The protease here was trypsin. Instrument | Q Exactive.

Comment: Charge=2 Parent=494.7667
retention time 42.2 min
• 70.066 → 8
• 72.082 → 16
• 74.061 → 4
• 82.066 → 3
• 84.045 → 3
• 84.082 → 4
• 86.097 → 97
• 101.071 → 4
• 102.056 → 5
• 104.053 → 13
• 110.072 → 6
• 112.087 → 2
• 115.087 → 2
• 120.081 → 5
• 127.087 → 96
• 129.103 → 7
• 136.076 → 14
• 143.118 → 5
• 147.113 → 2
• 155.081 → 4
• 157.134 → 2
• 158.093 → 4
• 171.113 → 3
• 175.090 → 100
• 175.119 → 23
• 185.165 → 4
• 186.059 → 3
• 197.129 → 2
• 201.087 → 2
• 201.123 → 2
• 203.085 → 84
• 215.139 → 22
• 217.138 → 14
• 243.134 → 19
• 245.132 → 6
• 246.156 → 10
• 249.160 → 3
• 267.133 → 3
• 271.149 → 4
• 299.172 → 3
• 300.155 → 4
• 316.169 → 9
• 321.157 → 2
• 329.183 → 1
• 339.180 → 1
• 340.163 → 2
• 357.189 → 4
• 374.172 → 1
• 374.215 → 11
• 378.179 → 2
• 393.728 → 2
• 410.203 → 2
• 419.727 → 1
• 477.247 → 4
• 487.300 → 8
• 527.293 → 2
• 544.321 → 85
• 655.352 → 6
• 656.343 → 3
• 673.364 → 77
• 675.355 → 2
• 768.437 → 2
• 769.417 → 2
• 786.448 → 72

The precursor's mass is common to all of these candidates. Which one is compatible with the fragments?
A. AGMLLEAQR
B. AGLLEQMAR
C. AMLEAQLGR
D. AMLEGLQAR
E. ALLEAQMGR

Answer: D

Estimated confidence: near certain
Fragment assignments: 84.045 = E-18 immonium, 86.097 = L/I immonium, 101.071 = Q immonium, 102.056 = E immonium, 104.053 = M immonium, 112.087 = R-17 immonium, 143.118 = GL-28 internal, 158.093 = y1-17, 171.113 = GL internal, 175.090 = a2, 175.119 = y1, 203.085 = b2, 215.139 = LE-28 internal, 217.138 = ML-28 internal, 243.134 = LE internal, 245.132 = ML internal, 246.156 = y2, 299.172 = GLQ internal, 300.155 = LEG internal, 316.169 = b3, 357.189 = y3-17, 374.215 = y3, 393.728 = y7^2+, 487.300 = y4, 527.293 = y5-17, 544.321 = y5, 655.352 = y6-18, 656.343 = y6-17, 673.364 = y6, 768.437 = y7-18, 769.417 = y7-17, 786.448 = y7